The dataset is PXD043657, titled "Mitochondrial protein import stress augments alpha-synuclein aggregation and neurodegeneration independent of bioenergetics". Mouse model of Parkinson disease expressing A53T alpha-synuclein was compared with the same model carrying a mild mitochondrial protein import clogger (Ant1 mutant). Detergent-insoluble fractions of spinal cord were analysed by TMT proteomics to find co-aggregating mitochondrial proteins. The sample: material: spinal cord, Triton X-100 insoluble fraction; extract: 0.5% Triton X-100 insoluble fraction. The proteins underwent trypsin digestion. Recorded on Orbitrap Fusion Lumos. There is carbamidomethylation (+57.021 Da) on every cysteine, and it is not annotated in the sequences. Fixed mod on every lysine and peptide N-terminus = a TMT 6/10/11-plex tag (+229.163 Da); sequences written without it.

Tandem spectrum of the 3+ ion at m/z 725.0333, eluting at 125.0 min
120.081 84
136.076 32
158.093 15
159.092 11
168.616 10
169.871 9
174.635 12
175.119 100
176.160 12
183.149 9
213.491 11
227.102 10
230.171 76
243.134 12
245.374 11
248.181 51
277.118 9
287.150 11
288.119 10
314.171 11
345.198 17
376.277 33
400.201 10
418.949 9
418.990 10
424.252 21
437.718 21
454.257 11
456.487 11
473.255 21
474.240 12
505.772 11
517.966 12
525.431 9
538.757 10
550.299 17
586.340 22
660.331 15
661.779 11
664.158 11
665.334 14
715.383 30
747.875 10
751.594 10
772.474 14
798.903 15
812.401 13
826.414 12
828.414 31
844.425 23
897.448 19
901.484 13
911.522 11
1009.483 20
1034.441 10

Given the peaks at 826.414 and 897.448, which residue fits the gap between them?
With a residue mass of 71.037, alanine (A) matches the gap of 71.034.

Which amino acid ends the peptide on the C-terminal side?
Arginine, symbol R.

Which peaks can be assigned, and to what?
175.12 (y1), 550.30 (y4), 826.41 (y6), 897.45 (y7), 665.33 (y10++), 345.20 (b1), 473.26 (b2), 586.34 (b3), 715.38 (b4), 844.43 (b5), 747.88 (b10++), 812.40 (b11++), 158.09 (y1-NH3), 120.08 (imm. F), 230.17 (tag ion)

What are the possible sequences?
DQLEEFREAFELFDR [0.99]